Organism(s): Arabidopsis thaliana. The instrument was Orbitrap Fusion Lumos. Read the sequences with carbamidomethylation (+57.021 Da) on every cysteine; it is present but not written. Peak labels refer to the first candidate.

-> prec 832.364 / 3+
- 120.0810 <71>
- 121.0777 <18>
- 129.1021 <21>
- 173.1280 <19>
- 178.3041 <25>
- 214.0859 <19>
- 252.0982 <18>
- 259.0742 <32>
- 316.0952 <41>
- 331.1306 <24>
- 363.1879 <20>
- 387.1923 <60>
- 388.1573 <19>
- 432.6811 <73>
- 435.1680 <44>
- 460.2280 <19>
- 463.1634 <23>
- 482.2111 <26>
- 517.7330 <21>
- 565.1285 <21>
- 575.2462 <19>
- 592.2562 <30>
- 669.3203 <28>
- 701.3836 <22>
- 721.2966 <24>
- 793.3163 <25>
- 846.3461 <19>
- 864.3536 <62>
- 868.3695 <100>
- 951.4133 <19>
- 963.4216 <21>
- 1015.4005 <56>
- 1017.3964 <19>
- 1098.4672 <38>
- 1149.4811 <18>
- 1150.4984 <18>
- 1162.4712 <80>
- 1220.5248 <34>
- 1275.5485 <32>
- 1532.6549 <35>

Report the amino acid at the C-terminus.
Lysine, K.

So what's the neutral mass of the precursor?
Using (m/z − 1.00728) × 3, the mass is 2494.070 Da.

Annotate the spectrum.
y(3): 363.1879
y(5): 592.2562
y(6): 721.2966
y(7): 868.3695
y(8): 1015.4005
y(9): 1162.4712
y(10): 1275.5485
y(13): 1532.6549
b(7): 793.3163
b(8): 864.3536
b(9): 963.4216
b(11): 1149.4811
b(12): 1220.5248
y(1)-H2O: 129.1021
y(8)-CH4SO: 951.4133
y(9)-CH4SO: 1098.4672
b(2)-H2O: 259.0742
b(3)-H2O: 316.0952
b(4)-H2O: 463.1634
b(8)-H2O: 846.3461
immonium F: 120.0810
b(11) isotope: 1150.4984

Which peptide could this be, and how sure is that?
1. EM(ox)GFPTNAVADALFM(ox)FENDTDK [confident, 99%]

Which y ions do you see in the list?
y3, y5, y6, y7, y8, y9, y10 and y13.